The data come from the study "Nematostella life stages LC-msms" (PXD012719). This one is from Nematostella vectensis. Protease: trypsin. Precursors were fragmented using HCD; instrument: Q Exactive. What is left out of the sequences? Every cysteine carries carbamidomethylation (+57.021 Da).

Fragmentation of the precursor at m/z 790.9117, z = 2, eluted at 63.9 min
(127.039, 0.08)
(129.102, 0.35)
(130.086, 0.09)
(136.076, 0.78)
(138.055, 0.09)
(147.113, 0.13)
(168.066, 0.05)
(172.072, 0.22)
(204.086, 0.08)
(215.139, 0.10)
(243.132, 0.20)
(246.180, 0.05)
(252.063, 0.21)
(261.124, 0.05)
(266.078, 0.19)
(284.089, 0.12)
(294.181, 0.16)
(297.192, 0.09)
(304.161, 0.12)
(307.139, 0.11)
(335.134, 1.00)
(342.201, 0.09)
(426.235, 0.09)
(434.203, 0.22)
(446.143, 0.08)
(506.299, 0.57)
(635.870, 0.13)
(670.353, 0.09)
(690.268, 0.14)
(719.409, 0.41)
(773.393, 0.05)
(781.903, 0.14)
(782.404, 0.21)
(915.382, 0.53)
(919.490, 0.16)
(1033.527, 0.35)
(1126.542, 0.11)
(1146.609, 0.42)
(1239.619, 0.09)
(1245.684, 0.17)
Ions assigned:
147.113 → y1 +K
294.181 → y2 +F
1126.542 → y10
1239.619 → y11 +L
243.132 → b2 +EL
342.201 → b3 +V
129.102 → y1-H2O
130.086 → y1-NH3
215.139 → a2
781.903 → prec-H2O²⁺
782.404 → prec-NH3²⁺
Proposed peptides:
#1 ELVLDTTKSDGQFK (90%)
PTMs: none; Mass error: -0.3 ppm; Intensity explained: 20%; Cleavages seen: 5 of 13; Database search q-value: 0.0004; Protein: GDP-L-fucose synthase (NEMVEDRAFT_v1g124032, A7SMS4); Location: 278-291; Organism: Nematostella vectensis; Precursor neutral mass: 1579.809 Da